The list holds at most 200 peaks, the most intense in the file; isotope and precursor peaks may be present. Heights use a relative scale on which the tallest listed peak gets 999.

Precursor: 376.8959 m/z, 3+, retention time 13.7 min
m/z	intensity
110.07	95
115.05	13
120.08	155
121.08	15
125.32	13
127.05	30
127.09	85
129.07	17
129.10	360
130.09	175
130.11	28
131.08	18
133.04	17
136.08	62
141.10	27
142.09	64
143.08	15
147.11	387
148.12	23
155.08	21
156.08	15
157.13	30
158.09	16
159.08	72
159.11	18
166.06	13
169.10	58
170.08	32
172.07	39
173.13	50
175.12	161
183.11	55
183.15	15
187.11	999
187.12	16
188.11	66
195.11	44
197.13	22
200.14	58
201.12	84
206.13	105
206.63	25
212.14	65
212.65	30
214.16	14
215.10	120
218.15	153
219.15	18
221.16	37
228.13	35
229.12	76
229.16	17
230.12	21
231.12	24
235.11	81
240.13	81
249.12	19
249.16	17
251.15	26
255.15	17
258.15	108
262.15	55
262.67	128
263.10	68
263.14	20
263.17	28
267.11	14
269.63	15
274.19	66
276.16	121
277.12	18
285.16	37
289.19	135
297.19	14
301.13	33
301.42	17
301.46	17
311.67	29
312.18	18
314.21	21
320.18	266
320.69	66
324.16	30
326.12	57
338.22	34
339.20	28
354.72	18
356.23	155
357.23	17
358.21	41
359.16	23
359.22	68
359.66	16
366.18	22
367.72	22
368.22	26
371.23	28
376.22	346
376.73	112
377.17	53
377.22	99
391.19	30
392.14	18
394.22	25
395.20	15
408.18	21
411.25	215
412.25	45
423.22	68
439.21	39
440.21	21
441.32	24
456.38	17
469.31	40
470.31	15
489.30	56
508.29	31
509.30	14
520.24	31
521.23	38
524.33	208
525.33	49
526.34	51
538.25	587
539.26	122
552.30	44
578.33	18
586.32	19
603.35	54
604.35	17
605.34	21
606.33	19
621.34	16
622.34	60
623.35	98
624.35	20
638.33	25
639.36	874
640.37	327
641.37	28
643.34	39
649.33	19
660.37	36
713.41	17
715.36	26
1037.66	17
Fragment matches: y1 +K at 147.11, y2 +A at 218.15, y3 +A at 289.19, y5 +IS at 489.30, y6 +N at 603.35, y7 +G at 660.37, b3 +KVQ at 356.23, b4 +I at 469.31, b5 +G at 526.34, y1-H2O at 129.10, y1-NH3 at 130.09, y2-H2O at 200.14, y2-NH3 at 201.12, y4-H2O at 358.21, y6-NH3 at 586.32, y7-NH3 at 643.34, b3-H2O at 338.22, b3-NH3 at 339.20, b5-NH3 at 509.30, b6-NH3 at 623.35, a4 at 441.32, y1-H2O iso1 at 130.11, y1 iso1 at 148.12, y2 iso1 at 219.15, b3 iso1 at 357.23, b4 iso1 at 470.31, y6 iso1 at 604.35, b6-NH3 iso1 at 624.35
Best match: KVQIGNISAAK
How sure: high
Chemical formula: C49H89N15O15 | Calculated monoisotopic mass: 1127.6663 Da | Error: -0.3 ppm | Share of listed intensity explained: 21% | Bonds covered: 7 of 10 | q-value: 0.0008 | Source protein: T-complex protein 1 subunit gamma (cct3, Q8JHI7) | Residues: 20-30 | Measured neutral mass: 1127.666 Da

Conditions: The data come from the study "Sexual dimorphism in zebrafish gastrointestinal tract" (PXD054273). Organism: Danio rerio. The sample: material: gastrointestinal tract. Digestion enzyme: trypsin. These are HCD spectra acquired on Q Exactive HF.